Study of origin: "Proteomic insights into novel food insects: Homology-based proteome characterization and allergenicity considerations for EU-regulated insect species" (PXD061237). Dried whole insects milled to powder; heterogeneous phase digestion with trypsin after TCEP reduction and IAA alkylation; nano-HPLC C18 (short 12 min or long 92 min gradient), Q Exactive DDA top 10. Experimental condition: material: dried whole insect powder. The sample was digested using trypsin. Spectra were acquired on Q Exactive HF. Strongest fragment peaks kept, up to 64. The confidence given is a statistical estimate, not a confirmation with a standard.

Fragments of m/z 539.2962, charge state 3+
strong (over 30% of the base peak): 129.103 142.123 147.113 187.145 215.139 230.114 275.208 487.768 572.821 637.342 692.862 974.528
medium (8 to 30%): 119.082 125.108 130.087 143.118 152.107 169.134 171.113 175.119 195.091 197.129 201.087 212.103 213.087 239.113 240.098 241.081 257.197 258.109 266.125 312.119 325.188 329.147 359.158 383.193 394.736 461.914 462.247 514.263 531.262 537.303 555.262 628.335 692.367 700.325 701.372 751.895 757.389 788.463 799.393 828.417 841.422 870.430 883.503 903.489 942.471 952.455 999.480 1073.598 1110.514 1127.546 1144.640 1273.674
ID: LTQEAVADLERN[Deamidated]KK
Chance of being right: 99%
PTMs: deamidation on N12 | Formula: C68H118N20O25 | Precursor mass error: +5.6 ppm | Explained intensity: 70% | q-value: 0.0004 | Precursor neutral mass: 1614.867 Da
Peak labels: y1 at 147.113, y2 at 275.208, y6 at 788.463, y6(2+) at 394.736, y7 at 903.489, y8 at 974.528, y8(2+) at 487.768, y9 at 1073.598, y9(2+) at 537.303, y10 at 1144.640, y10(2+) at 572.821, y11 at 1273.674, y11(2+) at 637.342, y12(2+) at 701.372, y13(2+) at 751.895, b2 at 215.139, b8 at 828.417, y1-18 at 129.103, y1-17 at 130.087, y2-18 at 257.197, y11-18(2+) at 628.335, y12-18(2+) at 692.367, y12-17(2+) at 692.862, b2-18 at 197.129, b3-18 at 325.188, a2 at 187.145, internal AV-28 at 143.118, internal AV at 171.113, internal EA at 201.087, internal TQ-18 at 212.103, internal TQ at 230.114, internal QE-18 at 240.098, internal QE at 258.109, internal QEA at 329.147, internal TQE at 359.158, internal DLER at 514.263